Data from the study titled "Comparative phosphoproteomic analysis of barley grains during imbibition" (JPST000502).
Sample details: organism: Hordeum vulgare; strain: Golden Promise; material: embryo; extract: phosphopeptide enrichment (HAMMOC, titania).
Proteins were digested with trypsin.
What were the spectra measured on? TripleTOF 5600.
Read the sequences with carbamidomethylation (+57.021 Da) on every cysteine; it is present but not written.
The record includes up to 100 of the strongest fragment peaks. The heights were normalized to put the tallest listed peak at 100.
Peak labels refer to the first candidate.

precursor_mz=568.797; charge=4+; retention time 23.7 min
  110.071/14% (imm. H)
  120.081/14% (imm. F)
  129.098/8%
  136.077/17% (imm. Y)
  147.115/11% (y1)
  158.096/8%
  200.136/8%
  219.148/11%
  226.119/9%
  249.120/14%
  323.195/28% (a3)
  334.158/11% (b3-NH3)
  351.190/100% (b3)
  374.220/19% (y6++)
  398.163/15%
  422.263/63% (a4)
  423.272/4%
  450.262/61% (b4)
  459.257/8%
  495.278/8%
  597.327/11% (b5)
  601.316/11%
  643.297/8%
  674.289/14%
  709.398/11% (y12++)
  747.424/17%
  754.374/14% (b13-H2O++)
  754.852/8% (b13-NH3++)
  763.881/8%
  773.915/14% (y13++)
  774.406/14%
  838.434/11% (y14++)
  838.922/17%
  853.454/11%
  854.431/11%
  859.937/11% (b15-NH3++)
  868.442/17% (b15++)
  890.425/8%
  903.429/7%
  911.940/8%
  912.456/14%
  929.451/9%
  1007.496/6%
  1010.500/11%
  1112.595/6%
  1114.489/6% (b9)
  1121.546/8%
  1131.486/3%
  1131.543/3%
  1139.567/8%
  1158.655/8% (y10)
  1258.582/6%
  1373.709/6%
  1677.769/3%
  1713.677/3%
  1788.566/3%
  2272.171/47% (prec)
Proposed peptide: RGHVFEEMQRPGTPLYNIK - high, 99%
Modified residues: none
Calculated monoisotopic mass: 2271.1583 Da
Bond coverage: 9 of 18
Neutral mass: 2271.159 Da
Residues whose order the peaks leave open: R1-H3, M8-Q9, R10-T13, P14-L15, Y16-I18